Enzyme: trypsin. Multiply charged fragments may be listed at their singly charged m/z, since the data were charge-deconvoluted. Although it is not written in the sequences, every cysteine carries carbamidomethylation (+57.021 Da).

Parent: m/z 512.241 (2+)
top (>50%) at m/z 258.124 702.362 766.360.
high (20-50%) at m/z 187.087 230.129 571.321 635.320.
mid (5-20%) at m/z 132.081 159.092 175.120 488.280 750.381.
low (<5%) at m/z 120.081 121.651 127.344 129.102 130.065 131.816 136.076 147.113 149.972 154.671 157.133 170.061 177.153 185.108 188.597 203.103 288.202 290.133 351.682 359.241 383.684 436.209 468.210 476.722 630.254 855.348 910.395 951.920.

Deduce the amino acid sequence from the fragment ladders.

The precursor has m/z 512.241 and charge 2+, which gives a neutral mass of 1022.467 Da.

Beginning at water plus a proton (19.018), read the y ions from the C-terminus:
y1 175.120: +156.102 = R
y2 288.202: +113.082 = L/I
y3 359.241: +71.039 = A
y4 488.280: +129.039 = E
y5 635.320: +147.040 = M(+15.99)
y6 766.360: +131.040 = M
Whole peptide (MH+) minus the last y ion: 257.11 = a gap, perhaps A + W, or E + Q

From these steps alone: <gap 257.11>MM(ox)EALR. Each L may be isoleucine.

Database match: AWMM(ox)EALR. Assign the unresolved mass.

257.11 = AW (calculated 257.116)
Its calculated mass is 1022.468 Da, and the precursor gives 1022.467.

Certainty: near certain, 99%
Peak annotations:
702.362 → y(6)-CH4SO
766.360 → y(6)
258.124 → b(2)
230.129 → a(2)
635.320 → y(5)
571.321 → y(5)-CH4SO
488.280 → y(4)
175.120 → y(1)
159.092 → immonium W
468.210 → y(7)-NH3++
383.684 → y(6)++
359.241 → y(3)
351.682 → y(6)-CH4SO++
476.722 → y(7)++
288.202 → y(2)